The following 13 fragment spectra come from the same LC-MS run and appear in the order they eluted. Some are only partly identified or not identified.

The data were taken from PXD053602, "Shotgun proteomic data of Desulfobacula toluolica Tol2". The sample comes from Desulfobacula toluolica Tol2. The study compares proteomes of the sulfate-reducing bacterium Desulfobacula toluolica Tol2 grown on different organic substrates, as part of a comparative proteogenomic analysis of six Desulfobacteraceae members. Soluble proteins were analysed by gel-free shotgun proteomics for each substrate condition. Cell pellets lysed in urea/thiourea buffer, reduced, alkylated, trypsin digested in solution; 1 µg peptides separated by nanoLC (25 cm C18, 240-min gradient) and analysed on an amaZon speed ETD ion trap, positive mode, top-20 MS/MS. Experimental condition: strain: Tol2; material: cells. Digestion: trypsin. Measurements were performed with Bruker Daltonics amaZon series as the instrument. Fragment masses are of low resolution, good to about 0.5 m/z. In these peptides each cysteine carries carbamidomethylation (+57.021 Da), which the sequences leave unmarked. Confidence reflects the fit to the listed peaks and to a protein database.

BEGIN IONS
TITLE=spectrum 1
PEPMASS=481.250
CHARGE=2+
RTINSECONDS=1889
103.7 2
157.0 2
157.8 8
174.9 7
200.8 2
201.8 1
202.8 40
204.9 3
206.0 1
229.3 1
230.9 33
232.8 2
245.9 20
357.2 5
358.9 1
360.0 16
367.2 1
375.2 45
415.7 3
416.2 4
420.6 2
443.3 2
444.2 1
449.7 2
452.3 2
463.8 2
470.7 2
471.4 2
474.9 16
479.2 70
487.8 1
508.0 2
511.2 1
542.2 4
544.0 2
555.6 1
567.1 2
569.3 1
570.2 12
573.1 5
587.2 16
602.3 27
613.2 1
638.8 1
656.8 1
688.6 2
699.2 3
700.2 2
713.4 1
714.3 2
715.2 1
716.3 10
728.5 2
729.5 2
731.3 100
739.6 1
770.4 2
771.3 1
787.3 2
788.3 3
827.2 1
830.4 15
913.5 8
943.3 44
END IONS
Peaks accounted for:
| m/z | ion |
|---|---|
| 245.9 | y2 |
| 375.2 | y3 |
| 602.3 | y5 |
| 731.3 | y6 |
| 830.4 | y7 |
| 416.2 | y7²⁺ |
| 230.9 | b2 |
| 360.0 | b3 |
| 587.2 | b5 |
| 716.3 | b6 |
| 570.2 | b5-NH3 |
| 699.2 | b6-NH3 |
First choice: MVENIEAR
P(correct): 0.99
Could also be: none found
From protein: Aor6: tungsten-containing aldehyde:ferredoxin oxidoreductase (aor6, K0NHX8)

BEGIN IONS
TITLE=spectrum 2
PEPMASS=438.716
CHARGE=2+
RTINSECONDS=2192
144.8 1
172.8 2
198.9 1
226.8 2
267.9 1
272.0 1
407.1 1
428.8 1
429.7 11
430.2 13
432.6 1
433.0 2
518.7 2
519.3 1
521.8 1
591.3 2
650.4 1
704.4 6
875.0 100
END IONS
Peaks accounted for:
| m/z | ion |
|---|---|
| 407.1 | y3 |
| 226.8 | b2 |
| 429.7 | prec-H2O²⁺ |
First choice: PEQDFIK
P(correct): 0.65
Could also be: none found

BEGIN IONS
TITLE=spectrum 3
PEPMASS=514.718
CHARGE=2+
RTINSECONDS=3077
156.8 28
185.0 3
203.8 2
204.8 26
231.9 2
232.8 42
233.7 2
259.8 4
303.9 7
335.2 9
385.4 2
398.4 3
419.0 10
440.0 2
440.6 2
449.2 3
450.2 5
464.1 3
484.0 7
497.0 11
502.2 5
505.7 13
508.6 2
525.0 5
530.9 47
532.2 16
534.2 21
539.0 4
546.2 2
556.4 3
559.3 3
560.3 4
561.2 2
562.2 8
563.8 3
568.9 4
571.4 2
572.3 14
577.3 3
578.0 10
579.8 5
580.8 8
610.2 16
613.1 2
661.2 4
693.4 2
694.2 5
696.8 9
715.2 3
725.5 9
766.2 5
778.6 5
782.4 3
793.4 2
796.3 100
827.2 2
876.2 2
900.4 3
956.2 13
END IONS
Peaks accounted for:
| m/z | ion |
|---|---|
| 335.2 | y3 |
| 610.2 | y5 |
| 725.5 | y6 |
| 796.3 | y7 |
| 464.1 | y8²⁺ |
| 232.8 | b2 |
| 303.9 | b3 |
| 419.0 | b4 |
| 694.2 | b6 |
| 204.8 | a2 |
| 505.7 | prec-H2O²⁺ |
First choice: TMADFQGMK
P(correct): 0.80
Could also be: none found

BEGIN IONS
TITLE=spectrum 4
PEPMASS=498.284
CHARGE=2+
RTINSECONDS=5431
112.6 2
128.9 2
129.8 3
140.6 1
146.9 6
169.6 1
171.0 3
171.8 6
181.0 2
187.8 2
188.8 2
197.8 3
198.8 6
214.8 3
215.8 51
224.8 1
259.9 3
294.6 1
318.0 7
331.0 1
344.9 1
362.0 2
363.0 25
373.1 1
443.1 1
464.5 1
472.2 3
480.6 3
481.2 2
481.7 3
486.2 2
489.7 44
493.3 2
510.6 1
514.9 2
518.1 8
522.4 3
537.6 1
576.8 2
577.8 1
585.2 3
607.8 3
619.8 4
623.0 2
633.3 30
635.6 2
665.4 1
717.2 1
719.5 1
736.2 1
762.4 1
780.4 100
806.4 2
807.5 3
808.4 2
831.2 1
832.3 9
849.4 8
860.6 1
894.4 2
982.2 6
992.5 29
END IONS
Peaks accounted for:
| m/z | ion |
|---|---|
| 146.9 | y1 |
| 259.9 | y2 |
| 633.3 | y5 |
| 780.4 | y6 |
| 215.8 | b2 |
| 363.0 | b3 |
| 623.0 | b5 |
| 849.4 | b7 |
| 129.8 | y1-NH3 |
| 518.1 | y4-H2O |
| 197.8 | b2-H2O |
| 198.8 | b2-NH3 |
| 832.3 | b7-NH3 |
First choice: TNFPYLIK
P(correct): 0.85
Could also be: none found
From protein: PadB1: phenylacetyl-CoA:acceptor oxidoreductase, subunit B (padB1, K0N2N7)

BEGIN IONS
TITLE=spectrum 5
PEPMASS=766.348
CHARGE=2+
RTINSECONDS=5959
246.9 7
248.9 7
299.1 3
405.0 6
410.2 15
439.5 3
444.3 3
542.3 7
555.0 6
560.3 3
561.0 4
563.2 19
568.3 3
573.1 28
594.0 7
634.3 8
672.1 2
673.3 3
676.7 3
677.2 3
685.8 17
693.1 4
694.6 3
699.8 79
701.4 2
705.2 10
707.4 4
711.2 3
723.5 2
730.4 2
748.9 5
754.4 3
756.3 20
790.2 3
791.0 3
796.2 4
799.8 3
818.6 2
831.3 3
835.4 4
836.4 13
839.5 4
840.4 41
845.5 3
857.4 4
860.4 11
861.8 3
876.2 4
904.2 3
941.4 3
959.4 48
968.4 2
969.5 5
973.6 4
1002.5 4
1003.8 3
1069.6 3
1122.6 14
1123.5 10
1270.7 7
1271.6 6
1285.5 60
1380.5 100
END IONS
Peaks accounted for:
| m/z | ion |
|---|---|
| 246.9 | y2 |
| 410.2 | y3 |
| 573.1 | y4 |
| 672.1 | y5 |
| 840.4 | y7 |
| 969.5 | y8 |
| 405.0 | b3 |
| 563.2 | b5 |
| 860.4 | b8 |
| 959.4 | b9 |
| 1122.6 | b10 |
| 1285.5 | b11 |
| 699.8 | b12²⁺ |
| 444.3 | b4-H2O |
| 941.4 | b9-H2O |
| 1380.5 | b12-H2O |
| 1123.5 | b10 iso1 |
First choice: KEFGTEPAVYYID
P(correct): 0.98
Could also be: none found
From protein: PadC1: phenylacetyl-CoA:acceptor oxidoreductase, subunit C (padC1, K0NFD2)

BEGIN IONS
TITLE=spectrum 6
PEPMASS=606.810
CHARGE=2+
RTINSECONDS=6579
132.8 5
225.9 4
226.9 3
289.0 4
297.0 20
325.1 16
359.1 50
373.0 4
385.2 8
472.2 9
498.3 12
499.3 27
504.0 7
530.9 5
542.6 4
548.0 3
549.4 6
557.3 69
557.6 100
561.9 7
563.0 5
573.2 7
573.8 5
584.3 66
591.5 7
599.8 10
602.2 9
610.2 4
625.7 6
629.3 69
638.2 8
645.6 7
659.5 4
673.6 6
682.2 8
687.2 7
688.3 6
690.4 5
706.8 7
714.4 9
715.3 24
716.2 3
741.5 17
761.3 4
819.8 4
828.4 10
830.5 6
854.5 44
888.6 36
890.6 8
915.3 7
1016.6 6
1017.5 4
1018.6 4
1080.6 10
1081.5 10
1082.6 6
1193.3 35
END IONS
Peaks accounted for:
| m/z | ion |
|---|---|
| 359.1 | y3 |
| 584.3 | y6 |
| 715.3 | y7 |
| 828.4 | y8 |
| 915.3 | y9 |
| 385.2 | b4 |
| 498.3 | b5 |
| 629.3 | b6 |
| 854.5 | b9 |
| 1080.6 | b11 |
| 716.2 | y7 iso1 |
First choice: SPLSLMGPAPEN
P(correct): 0.40
Could also be: none found

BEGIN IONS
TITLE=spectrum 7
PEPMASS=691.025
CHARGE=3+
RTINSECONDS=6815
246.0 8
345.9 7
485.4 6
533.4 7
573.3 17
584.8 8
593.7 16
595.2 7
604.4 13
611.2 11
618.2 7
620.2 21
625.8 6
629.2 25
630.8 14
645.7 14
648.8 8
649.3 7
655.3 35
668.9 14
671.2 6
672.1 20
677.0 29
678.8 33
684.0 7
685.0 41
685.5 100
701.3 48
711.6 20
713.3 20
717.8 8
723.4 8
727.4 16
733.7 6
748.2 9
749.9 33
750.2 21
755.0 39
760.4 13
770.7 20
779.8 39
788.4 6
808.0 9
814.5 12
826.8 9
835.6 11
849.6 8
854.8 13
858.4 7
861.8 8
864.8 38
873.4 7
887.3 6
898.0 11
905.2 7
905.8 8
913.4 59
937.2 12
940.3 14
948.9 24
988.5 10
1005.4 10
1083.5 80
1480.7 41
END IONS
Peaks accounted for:
| m/z | ion |
|---|---|
| 246.0 | y2 |
| 573.3 | y5 |
| 701.3 | y6 |
| 814.5 | y7 |
| 1083.5 | y10 |
| 887.3 | b7 |
| 988.5 | b8 |
| 593.7 | b10²⁺ |
| 629.2 | b11²⁺ |
| 749.9 | b13²⁺ |
| 948.9 | b17²⁺ |
| 533.4 | y10-H2O²⁺ |
| 655.3 | b5-H2O |
| 584.8 | b10-H2O²⁺ |
| 620.2 | b11-H2O²⁺ |
| 677.0 | b12-H2O²⁺ |
| 1480.7 | b13-H2O |
| 854.8 | b15-H2O²⁺ |
| 913.4 | b16²⁺ or y16²⁺ |
| 685.0 | prec-H2O³⁺ |
First choice: VFCHEITTPTAIQDLVAR
P(correct): 0.90
Could also be: none found
From protein: 3-isopropylmalate dehydratase large subunit (leuC, K0NKG9)

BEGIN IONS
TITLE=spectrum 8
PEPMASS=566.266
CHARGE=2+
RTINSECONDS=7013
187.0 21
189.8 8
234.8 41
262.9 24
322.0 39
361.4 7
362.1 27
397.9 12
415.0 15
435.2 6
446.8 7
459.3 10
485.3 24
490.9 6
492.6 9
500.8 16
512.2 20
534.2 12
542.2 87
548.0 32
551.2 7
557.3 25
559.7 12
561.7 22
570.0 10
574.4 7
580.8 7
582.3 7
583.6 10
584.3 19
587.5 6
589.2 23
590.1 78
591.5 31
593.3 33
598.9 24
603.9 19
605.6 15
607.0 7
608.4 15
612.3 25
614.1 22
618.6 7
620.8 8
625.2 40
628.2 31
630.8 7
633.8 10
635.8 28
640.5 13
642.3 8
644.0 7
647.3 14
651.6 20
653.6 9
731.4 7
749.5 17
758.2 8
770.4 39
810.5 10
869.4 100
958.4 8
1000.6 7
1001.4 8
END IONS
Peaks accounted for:
| m/z | ion |
|---|---|
| 322.0 | y2 |
| 485.3 | y3 |
| 542.2 | y4 |
| 770.4 | y6 |
| 869.4 | y7 |
| 435.2 | y7²⁺ |
| 1000.6 | y8 |
| 500.8 | y8²⁺ |
| 262.9 | b2 |
| 362.1 | b3 |
| 590.1 | b5 |
| 647.3 | b6 |
| 234.8 | a2 |
| 557.3 | prec-H2O²⁺ |
First choice: MMVDLGYFR
P(correct): 0.85
Could also be: none found
From protein: TonB-dependent receptor (TOL2_C09460, K0NGZ0)

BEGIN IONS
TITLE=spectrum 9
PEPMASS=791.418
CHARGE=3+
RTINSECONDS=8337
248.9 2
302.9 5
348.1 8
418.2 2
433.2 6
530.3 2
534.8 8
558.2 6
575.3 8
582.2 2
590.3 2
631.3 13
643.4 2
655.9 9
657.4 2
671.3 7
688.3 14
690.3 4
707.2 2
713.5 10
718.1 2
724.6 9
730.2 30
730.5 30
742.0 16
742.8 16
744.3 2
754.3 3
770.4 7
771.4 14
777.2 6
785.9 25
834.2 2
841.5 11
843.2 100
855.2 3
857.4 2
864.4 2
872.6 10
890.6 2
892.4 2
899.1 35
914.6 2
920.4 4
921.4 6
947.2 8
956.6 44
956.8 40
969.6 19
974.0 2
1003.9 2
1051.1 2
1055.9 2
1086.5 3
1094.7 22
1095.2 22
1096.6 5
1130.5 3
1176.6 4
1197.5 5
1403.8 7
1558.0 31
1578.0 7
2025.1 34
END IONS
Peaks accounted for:
| m/z | ion |
|---|---|
| 631.3 | y5 |
| 744.3 | y6 |
| 841.5 | y7 |
| 969.6 | y8 |
| 534.8 | y9²⁺ |
| 1197.5 | y10 |
| 655.9 | y11²⁺ |
| 713.5 | y12²⁺ |
| 742.0 | y13²⁺ |
| 843.2 | y15²⁺ |
| 899.1 | y16²⁺ |
| 956.6 | y17²⁺ |
| 2025.1 | y18 |
| 1094.7 | y19²⁺ |
| 730.2 | y19³⁺ |
| 348.1 | b3 |
| 575.3 | b5 |
| 688.3 | b6 |
| 1403.8 | b13 |
| 558.2 | b5-NH3 |
| 671.3 | b6-NH3 |
| 771.4 | b7-H2O |
| 872.6 | b8-H2O |
| 433.2 | a4 |
First choice: IAYINLTTGDIEVKPIPMEVR
P(correct): 0.99
Could also be: none found
From protein: Aor3: aldehyde ferredoxin oxidoreductase (aor3, K0ND00)

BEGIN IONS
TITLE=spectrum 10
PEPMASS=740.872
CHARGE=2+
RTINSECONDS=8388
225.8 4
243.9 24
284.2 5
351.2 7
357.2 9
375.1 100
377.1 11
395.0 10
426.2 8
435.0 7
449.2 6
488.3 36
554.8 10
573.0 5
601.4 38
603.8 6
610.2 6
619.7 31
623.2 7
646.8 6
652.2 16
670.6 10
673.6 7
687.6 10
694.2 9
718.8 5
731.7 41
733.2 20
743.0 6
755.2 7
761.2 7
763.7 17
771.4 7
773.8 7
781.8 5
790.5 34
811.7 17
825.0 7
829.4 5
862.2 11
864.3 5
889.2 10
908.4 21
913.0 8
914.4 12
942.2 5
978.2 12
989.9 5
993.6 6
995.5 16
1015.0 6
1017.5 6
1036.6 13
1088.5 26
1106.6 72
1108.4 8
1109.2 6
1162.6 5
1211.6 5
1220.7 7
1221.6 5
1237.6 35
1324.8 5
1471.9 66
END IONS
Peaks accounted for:
| m/z | ion |
|---|---|
| 243.9 | y2 |
| 375.1 | y3 |
| 488.3 | y4 |
| 601.4 | y5 |
| 908.4 | y7 |
| 1036.6 | y8 |
| 619.7 | y10²⁺ |
| 733.2 | b6 |
| 993.6 | b8 |
| 1106.6 | b9 |
| 1237.6 | b10 |
| 357.2 | y3-H2O |
| 862.2 | b7-H2O |
| 1088.5 | b9-H2O |
| 731.7 | prec-H2O²⁺ |
First choice: EIAMQCFLIMPK
P(correct): 0.98
Could also be: none found
From protein: Conserved uncharacterized protein (TOL2_C11780, K0NEA2)

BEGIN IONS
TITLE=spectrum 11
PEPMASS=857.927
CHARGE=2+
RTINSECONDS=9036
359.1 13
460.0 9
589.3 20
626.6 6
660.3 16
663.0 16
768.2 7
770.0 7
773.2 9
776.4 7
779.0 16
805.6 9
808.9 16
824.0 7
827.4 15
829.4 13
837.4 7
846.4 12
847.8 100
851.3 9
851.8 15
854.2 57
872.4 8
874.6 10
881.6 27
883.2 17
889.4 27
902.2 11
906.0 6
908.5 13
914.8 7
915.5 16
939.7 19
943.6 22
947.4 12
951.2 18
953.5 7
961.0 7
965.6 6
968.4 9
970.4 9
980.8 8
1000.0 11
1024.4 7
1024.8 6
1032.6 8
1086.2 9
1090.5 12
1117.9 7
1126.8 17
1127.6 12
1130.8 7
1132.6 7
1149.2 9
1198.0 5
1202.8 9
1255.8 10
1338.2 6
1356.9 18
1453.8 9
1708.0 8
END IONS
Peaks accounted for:
| m/z | ion |
|---|---|
| 359.1 | y3 |
| 460.0 | y4 |
| 589.3 | y5 |
| 660.3 | y6 |
| 1130.8 | y10 |
| 1126.8 | b11 |
| 1255.8 | b12 |
| 1356.9 | b13 |
| 663.0 | y12-H2O²⁺ |
| 1453.8 | b14-H2O |
| 773.2 | y7 or y14²⁺ |
| 1127.6 | b11 iso1 |
First choice: LGAMVIVEELAETDPK
P(correct): 0.75
Could also be: none found

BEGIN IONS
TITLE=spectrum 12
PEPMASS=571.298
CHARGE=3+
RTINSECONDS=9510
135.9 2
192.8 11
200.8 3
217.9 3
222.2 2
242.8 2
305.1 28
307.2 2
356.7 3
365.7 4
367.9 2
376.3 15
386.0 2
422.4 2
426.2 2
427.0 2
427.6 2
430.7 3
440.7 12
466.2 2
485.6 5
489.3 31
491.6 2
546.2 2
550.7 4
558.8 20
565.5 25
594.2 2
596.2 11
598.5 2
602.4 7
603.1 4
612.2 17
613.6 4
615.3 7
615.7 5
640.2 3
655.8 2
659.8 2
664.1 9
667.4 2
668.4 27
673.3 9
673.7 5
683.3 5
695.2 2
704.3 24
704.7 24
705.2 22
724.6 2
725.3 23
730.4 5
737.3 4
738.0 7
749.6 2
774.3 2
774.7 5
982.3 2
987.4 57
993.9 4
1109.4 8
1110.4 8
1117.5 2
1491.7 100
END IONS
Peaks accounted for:
| m/z | ion |
|---|---|
| 305.1 | y3 |
| 376.3 | y4 |
| 489.3 | y5 |
| 602.4 | y6 |
| 730.4 | y7 |
| 365.7 | y7²⁺ |
| 430.7 | y8²⁺ |
| 987.4 | y10 |
| 558.8 | y11²⁺ |
| 615.3 | y12²⁺ |
| 673.3 | y13²⁺ |
| 1491.7 | y14 |
| 596.2 | b5 |
| 725.3 | b6 |
| 427.6 | b8²⁺ |
| 982.3 | b9 |
| 612.2 | b11²⁺ |
| 704.3 | b13²⁺ |
| 664.1 | y13-H2O²⁺ |
| 737.3 | y14-H2O²⁺ |
| 659.8 | b12-H2O²⁺ |
| 565.5 | prec-H2O³⁺ |
| 135.9 | immonium Y |
First choice: GYFDLEGAEQLIASAK
P(correct): 0.99
Could also be: none found
From protein: Carboxyl transferase (TOL2_C38230, K0NC06)

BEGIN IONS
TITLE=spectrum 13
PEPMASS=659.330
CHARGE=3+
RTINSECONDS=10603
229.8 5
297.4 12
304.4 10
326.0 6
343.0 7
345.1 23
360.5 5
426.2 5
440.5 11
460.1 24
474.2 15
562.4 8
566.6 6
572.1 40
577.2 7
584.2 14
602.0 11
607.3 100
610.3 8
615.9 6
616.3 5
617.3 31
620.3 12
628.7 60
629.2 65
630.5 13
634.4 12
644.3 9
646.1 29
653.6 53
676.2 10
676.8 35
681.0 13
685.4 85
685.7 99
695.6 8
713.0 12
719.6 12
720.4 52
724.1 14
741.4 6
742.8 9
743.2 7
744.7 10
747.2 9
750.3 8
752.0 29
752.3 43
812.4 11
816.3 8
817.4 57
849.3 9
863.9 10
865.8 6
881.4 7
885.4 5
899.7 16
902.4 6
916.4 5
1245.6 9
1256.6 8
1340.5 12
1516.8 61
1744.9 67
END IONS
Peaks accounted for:
| m/z | ion |
|---|---|
| 345.1 | y3 |
| 460.1 | y4 |
| 607.3 | y5 |
| 304.4 | y5²⁺ |
| 720.4 | y6 |
| 617.3 | y10²⁺ |
| 752.3 | y13²⁺ |
| 817.4 | y14²⁺ |
| 343.0 | b3 |
| 474.2 | b4 |
| 644.3 | b6 |
| 572.1 | b10²⁺ |
| 1256.6 | b11 |
| 629.2 | b11²⁺ |
| 685.7 | b12²⁺ |
| 1516.8 | b13 |
| 1744.9 | b15 |
| 742.8 | y13-H2O²⁺ |
| 881.4 | b8-H2O |
| 863.9 | b15-H2O²⁺ |
| 616.3 | a6 |
| 620.3 | b11-NH3²⁺ or b11-H2O²⁺ |
| 676.8 | b12-H2O²⁺ or b12-NH3²⁺ |
| 750.3 | b13-H2O²⁺ or b13-NH3²⁺ |
| 653.6 | prec-H2O³⁺ |
First choice: NDLMGIVREDLIFDLGR
P(correct): 0.99
Could also be: none found